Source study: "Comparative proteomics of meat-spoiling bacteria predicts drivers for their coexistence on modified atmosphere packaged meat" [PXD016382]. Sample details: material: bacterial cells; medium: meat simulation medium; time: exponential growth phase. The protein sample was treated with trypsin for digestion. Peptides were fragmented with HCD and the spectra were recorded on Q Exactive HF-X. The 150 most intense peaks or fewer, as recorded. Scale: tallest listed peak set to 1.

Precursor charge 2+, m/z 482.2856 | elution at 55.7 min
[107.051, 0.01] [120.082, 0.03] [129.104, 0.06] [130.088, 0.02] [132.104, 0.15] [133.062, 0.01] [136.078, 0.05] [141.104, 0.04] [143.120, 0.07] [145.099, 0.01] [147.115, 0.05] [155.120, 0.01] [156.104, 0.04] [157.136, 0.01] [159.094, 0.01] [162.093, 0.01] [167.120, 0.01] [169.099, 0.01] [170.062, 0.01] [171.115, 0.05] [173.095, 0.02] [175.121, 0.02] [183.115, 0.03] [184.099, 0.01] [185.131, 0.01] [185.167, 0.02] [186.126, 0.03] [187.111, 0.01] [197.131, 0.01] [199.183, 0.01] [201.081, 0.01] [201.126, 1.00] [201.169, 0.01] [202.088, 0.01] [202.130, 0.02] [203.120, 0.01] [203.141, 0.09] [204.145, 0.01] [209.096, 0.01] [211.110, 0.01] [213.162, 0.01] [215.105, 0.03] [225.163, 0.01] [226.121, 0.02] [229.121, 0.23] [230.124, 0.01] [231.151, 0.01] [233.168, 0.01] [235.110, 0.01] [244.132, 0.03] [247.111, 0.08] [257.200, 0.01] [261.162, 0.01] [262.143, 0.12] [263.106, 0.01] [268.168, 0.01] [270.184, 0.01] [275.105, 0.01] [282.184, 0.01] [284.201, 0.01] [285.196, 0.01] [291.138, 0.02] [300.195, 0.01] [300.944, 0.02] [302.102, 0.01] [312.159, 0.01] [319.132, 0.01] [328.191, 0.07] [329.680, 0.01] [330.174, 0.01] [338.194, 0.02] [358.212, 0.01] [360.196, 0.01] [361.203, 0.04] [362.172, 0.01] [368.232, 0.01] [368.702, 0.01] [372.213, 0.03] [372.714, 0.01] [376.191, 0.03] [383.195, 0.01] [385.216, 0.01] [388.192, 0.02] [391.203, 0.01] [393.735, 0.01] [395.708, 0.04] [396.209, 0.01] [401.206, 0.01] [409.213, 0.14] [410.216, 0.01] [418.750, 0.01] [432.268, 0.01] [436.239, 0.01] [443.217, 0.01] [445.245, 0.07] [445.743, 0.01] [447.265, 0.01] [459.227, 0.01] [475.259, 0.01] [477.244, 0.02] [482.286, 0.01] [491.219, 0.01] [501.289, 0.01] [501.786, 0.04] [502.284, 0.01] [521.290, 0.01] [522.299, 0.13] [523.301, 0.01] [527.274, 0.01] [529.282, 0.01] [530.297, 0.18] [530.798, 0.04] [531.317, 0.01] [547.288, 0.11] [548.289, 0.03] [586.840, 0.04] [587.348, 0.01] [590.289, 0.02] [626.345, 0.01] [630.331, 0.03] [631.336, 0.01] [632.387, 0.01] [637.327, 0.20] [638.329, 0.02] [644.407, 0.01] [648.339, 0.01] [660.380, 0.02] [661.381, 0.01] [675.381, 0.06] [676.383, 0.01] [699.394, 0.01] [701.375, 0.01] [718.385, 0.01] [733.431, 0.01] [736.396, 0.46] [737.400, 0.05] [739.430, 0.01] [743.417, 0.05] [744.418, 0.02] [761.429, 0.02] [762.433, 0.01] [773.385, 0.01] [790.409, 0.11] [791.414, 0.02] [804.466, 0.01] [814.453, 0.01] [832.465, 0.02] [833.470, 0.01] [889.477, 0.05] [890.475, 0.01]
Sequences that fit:
  [+57.0215]-KVFDLTAL 20%
  KVFD[+57.0215]LTAL 10%
These differ only in where the modification sits.
Measured neutral mass: 962.557 Da
Ions assigned for the first candidate:
120.082 imm. F
132.104 y(1)
185.131 y(2)-H2O
186.126 b(1)
203.141 y(2)
204.145 y(2) 13C
257.200 a(2)
268.168 b(2)-NH3
285.196 b(2)
372.213 b(6)-H2O++
372.714 b(6)-H2O++ 13C
432.268 b(3)
482.286 prec++
529.282 b(4)-H2O
632.387 a(5)
660.380 b(5)
661.381 b(5) 13C
733.431 a(6)
743.417 b(6)-H2O
744.418 b(6)-H2O 13C
761.429 b(6)
762.433 b(6) 13C
804.466 a(7)
814.453 b(7)-H2O
832.465 b(7)
833.470 b(7) 13C